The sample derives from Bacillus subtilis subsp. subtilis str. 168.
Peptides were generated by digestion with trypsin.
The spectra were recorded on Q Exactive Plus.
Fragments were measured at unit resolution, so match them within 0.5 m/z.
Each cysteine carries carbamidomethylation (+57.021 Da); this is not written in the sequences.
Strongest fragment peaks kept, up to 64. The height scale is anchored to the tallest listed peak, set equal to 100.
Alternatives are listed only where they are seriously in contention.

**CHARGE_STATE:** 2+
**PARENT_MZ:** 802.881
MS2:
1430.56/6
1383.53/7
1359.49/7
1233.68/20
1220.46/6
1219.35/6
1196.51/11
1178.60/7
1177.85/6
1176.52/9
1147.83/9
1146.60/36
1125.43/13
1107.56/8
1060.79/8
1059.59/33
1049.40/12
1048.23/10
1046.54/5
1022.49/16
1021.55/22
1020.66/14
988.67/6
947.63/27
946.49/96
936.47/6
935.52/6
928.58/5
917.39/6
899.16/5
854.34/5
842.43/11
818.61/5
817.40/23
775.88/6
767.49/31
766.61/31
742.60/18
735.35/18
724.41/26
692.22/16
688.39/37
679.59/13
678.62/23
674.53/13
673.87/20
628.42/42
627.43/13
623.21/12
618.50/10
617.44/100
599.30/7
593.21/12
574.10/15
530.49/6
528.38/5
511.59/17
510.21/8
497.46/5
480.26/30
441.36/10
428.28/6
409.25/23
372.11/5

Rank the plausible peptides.
- EELSSIEEAHAYAR | high

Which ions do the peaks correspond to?
b_3+ 372.11
y_3+ 409.25
b_4-H2O+ 441.36
y_4+ 480.26
b_5-H2O+ 528.38
y_9++ 530.49
y_10++ 574.10
y_5-H2O+ 599.30
y_5+ 617.44
y_5+ iso1 618.50
y_12++ 673.87
y_6+ 688.39
y_7+ 817.40
b_8+ 917.39
y_8-H2O+ 928.58
y_8+ 946.49
y_8+ iso1 947.63
b_9+ 988.67
y_9+ 1059.59
y_9+ iso1 1060.79
b_10-H2O+ 1107.56
b_10+ 1125.43
y_10+ 1146.60
b_11-H2O+ 1178.60
b_11+ 1196.51
y_11+ 1233.68
b_13+ 1430.56

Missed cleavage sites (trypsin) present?
None were missed.

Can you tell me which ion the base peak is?
m/z 617.44 is labelled y_5+, which refers to the last 5 residues (HAYAR), charge 1+.